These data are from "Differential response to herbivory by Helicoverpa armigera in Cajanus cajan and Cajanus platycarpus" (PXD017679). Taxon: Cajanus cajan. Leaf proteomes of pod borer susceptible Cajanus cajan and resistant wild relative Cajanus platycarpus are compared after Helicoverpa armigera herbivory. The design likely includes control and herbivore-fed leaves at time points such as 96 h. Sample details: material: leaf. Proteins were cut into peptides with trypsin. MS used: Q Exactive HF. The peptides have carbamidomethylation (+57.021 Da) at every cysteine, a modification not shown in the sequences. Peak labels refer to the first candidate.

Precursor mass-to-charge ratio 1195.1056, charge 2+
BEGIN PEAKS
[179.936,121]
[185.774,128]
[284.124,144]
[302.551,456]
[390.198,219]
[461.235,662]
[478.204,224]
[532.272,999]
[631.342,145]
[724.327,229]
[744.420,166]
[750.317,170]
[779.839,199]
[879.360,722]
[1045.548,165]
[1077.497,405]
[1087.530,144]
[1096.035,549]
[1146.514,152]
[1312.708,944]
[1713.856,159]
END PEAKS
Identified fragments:
390.198 → y3+
461.235 → y4+
532.272 → y5+
631.342 → y6+
744.420 → y7+
1045.548 → y10+
1312.708 → y13+
1713.856 → y17+
1096.035 → y22++
1077.497 → b11+
1087.530 → y22-NH3++
284.124 → internal-PDA
478.204 → internal-PDAGH
Top candidate: VVPDAGHSANEPGITAELVAANEK [strong]
Calculated mass: 2388.1921 Da
Explained intensity: 69%
Protein match: Proline iminopeptidase (KK1_029851, A0A151S112)
Residues: 407-430
Organism: Cajanus cajan
Stretches of unproven order: P3-H7, S8-E11, P12-I14, T15-E17, N22-K24